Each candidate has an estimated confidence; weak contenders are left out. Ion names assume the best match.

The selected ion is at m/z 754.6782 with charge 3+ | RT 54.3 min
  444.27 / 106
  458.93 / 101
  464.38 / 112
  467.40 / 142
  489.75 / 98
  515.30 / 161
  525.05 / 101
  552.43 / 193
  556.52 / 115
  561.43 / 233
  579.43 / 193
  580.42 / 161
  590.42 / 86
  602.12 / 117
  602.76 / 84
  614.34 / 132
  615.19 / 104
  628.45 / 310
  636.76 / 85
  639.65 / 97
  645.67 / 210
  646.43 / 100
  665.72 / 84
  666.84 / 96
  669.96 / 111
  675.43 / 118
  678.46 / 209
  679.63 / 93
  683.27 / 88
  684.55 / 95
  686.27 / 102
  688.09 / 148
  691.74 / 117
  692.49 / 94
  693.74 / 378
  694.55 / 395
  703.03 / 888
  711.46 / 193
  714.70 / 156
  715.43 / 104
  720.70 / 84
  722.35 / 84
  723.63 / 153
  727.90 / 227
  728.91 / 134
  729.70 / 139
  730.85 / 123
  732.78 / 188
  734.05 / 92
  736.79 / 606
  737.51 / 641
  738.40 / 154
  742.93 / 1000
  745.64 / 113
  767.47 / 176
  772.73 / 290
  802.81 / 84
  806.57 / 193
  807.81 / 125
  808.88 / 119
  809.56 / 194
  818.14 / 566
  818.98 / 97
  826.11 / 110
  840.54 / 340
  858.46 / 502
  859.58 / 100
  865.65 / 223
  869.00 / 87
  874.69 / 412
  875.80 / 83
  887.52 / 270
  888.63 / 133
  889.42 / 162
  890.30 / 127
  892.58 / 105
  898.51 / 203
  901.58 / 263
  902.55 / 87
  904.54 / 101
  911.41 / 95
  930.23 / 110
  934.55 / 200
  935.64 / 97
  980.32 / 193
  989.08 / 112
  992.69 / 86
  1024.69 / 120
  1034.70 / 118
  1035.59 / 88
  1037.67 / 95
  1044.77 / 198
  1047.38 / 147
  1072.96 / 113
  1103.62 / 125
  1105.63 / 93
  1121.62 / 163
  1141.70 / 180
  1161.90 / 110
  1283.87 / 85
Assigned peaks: 444.27 is b(5) | 467.40 is y(3) | 515.30 is b(6) | 614.34 is y(4) | 628.45 is b(7) | 703.03 is y(12)++ | 715.43 is y(5) | 736.79 is b(15)-H2O++ | 767.47 is y(13)++ | 818.14 is y(14)++ | 840.54 is b(9)-H2O | 858.46 is b(9) | 859.58 is b(9) iso1 | 874.69 is y(15)++ | 887.52 is y(7) | 888.63 is y(7) iso1 | 898.51 is b(18)++ | 989.08 is y(18)++ | 1034.70 is y(8) | 1035.59 is y(8) iso1 | 1044.77 is b(20)++ | 1121.62 is y(9) | 1141.70 is b(12)
Sequences that fit:
1. VADGTALTEPSVSM(ox)DGTFYER (firm, 99%)
Mods: oxidation on M14; Molecular formula: C96H148N24O37S; Calculated mass: 2261.0158 Da; Error: -1.3 ppm; Matched intensity: 34%; Protein match: MBG domain-containing protein (SAMN02745229_04142, A0A1M6GV77); Residues: 217-237; Precursor neutral mass: 2261.013 Da; Order not shown by the fragments: V1-D3, G4-T5, P10-V12, D15-G16, Y19-E20

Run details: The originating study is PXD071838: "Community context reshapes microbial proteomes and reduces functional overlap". Cleavage enzyme: trypsin. Acquired with CID fragmentation. Fragment masses are of low resolution, good to about 0.5 m/z.